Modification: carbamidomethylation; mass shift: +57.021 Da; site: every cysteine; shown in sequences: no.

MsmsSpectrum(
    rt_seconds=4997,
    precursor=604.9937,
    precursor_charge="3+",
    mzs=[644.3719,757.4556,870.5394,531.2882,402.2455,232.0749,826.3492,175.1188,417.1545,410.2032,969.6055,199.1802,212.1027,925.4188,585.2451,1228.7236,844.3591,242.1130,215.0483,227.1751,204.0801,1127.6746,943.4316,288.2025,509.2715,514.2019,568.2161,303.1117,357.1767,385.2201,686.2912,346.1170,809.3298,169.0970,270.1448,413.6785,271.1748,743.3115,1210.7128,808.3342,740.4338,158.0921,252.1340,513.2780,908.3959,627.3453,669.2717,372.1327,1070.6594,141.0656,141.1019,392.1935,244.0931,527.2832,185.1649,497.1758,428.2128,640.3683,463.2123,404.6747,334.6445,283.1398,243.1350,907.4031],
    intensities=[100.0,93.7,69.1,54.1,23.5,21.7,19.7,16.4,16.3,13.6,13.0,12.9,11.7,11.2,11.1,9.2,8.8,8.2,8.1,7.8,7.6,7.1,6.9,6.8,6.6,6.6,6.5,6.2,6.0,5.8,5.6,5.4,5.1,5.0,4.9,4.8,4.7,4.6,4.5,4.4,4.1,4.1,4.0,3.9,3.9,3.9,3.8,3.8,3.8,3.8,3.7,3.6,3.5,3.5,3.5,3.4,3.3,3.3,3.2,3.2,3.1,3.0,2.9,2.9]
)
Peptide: ACANPATGTVILLENLR (confident)
Chemical formula: C77H133N23O25S
Monoisotopic mass: 1811.9564 Da
Intensity explained: 88%
Backbone bonds with an ion: 15 of 16
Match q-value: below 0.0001
Precursor neutral mass: 1811.959 Da
Fragment annotation: 141.1019 internal PA-CO, 158.0921 y1-NH3, 169.0970 internal PA, 175.1188 y1, 199.1802 internal IL-CO, 204.0801 a2, 212.1027 internal NP, 227.1751 internal IL, 232.0749 b2, 243.1350 internal LE, 244.0931 internal EN, 252.1340 internal PAT-H2O, 270.1448 internal PAT, 271.1748 y2-NH3, 283.1398 internal ANP, 288.2025 y2, 303.1117 b3, 346.1170 internal CAN, 357.1767 internal LEN, 385.2201 y3-NH3, 402.2455 y3, 417.1545 b4, 428.2128 internal PATGT, 497.1758 b5-NH3, 513.2780 y4-H2O, 514.2019 b5, 527.2832 internal PATGTV, 531.2882 y4, 568.2161 b6-NH3, 585.2451 b6, 627.3453 y5-NH3, 644.3719 y5, 669.2717 b7-NH3, 686.2912 b7, 740.4338 y6-NH3, 743.3115 b8, 757.4556 y6, 826.3492 b9-H2O, 844.3591 b9, 870.5394 y7, 925.4188 b10-H2O, 943.4316 b10, 969.6055 y8, 1070.6594 y9, 1127.6746 y10, 1210.7128 y11-H2O, 1228.7236 y11

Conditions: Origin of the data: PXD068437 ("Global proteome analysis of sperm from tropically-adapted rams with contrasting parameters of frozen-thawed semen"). Species: Ovis aries. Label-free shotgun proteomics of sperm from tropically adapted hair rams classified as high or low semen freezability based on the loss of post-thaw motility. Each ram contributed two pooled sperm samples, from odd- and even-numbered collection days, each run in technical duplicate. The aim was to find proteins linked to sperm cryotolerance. Experimental condition: strain: hair sheep. The enzyme used for digestion was trypsin. The instrument in this experiment was Q Exactive Plus.